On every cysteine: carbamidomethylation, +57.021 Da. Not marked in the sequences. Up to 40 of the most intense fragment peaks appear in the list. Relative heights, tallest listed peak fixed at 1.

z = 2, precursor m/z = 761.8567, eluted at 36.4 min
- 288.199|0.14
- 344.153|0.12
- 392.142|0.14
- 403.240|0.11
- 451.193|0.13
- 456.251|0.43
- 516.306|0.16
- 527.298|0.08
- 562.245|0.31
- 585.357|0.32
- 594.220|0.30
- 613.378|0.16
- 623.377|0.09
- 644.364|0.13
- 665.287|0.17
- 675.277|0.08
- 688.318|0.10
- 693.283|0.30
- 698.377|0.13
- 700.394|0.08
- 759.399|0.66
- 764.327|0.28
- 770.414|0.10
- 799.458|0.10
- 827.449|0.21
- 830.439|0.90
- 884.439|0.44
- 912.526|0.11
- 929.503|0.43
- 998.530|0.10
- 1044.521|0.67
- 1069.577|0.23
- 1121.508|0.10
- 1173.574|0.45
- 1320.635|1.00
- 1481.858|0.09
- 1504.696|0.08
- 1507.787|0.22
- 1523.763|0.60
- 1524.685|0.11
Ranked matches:
  AMFEDVADQLDLR [almost certain]
Modified residues: none | Monoisotopic mass: 1521.7133 Da | Bond coverage: 9 of 12 | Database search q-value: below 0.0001 | Source protein: Glutamate synthase [NADH] (PDIGIT_LOCUS4190, A0A9W4UBD5) | Protein positions: 148-160 | Organism: Periconia digitata | Measured neutral mass: 1521.699 Da | Residues whose order the peaks leave open: A1-M2, L10-D11, L12-R13
Interpreted peaks: 1320.64 = y11; 830.44 = y7; 1044.52 = y9; 759.40 = y6; 1173.57 = y10; 929.50 = y8; 456.25 = y8-H2O++; 594.22 = b5; 693.28 = b6; 764.33 = b7; 516.31 = y4; 392.14 = internal FED; 288.20 = y2; 644.36 = y5; 675.28 = b6-H2O

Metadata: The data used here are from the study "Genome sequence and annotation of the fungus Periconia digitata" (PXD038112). Species: Periconia digitata. The sample: strain: Y3 (CNCM I-4278); material: mycelium. Digestion was done with trypsin. The peptides were measured on timsTOF Pro.